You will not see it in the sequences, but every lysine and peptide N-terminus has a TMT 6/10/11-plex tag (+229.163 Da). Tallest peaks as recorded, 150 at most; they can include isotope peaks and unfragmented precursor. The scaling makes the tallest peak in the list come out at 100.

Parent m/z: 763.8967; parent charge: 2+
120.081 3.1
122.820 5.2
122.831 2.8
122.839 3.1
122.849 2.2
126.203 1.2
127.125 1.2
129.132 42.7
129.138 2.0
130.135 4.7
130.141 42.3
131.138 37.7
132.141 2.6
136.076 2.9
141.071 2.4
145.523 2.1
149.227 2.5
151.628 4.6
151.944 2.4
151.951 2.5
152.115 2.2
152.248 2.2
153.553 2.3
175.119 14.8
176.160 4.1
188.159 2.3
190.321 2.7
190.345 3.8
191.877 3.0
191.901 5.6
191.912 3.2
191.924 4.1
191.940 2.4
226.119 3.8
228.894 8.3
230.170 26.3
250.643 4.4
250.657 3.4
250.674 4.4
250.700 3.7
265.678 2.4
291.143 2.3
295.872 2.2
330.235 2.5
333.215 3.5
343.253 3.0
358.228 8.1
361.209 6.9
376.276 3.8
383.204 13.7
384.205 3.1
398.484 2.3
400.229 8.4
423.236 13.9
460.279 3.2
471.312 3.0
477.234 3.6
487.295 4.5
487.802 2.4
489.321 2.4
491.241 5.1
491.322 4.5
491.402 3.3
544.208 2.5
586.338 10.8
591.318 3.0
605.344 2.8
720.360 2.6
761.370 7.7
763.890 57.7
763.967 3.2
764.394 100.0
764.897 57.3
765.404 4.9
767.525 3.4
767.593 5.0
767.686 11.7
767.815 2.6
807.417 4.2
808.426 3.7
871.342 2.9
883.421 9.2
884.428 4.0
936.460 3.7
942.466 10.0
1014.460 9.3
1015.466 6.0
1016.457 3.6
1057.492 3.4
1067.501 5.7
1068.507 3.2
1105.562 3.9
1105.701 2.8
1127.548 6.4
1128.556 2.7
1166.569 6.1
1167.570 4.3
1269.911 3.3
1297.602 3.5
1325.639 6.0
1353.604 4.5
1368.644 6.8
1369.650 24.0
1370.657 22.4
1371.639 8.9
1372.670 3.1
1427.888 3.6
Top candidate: MVMEYMIPQR [0.90]
Modifications: only the fixed ones
Chemical formula: C64[13C]4H112N15[15N]O17S3
Calculated mass: 1525.7658 Da
Matched intensity: 61%
Cleavages seen: 8 of 9
Source protein: D-alanine--D-alanyl carrier protein ligase (dltA, P35854)
Organism: Lacticaseibacillus rhamnosus
Observed mass: 1525.779 Da
Order not shown by the fragments: P8-Q9
Ion assignments:
  175.119 y1
  400.229 y3
  807.417 y6
  936.460 y7
  1067.501 y8
  1166.569 y9
  361.209 b1
  460.279 b2
  591.318 b3
  720.360 b4
  883.421 b5
  1014.460 b6
  1127.548 b7
  383.204 y3-NH3
  333.215 a1
  763.890 prec^2+
  136.076 Y immonium
  230.170 cleaved tag
  127.125 reporter ion
  129.132 reporter ion
  129.138 reporter ion
  130.135 reporter ion
  130.141 reporter ion
  131.138 reporter ion
  132.141 reporter ion isotope
  384.205 y3-NH3 isotope
  764.394 prec^2+ isotope
  764.897 prec^2+ 2nd isotope
  765.404 prec^2+ 3rd isotope
  808.426 y6 isotope
  884.428 b5 isotope
  1015.466 b6 isotope
  1068.507 y8 isotope
  1128.556 b7 isotope
  1167.570 y9 isotope

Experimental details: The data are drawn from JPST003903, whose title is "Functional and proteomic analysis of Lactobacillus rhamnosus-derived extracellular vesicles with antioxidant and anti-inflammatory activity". Species of origin: Lacticaseibacillus rhamnosus. Experimental condition: strain: BS-Pro-8 (KCTC 15876BP); material: bacterial vesicles (extracellular vesicles and cell-derived vesicles, pooled); method: TMT 6-plex, nano-LC C18, Orbitrap Exploris 480; tmt channels: extracellular vesicles and cell-derived vesicles. Digestion: trypsin. These are HCD spectra.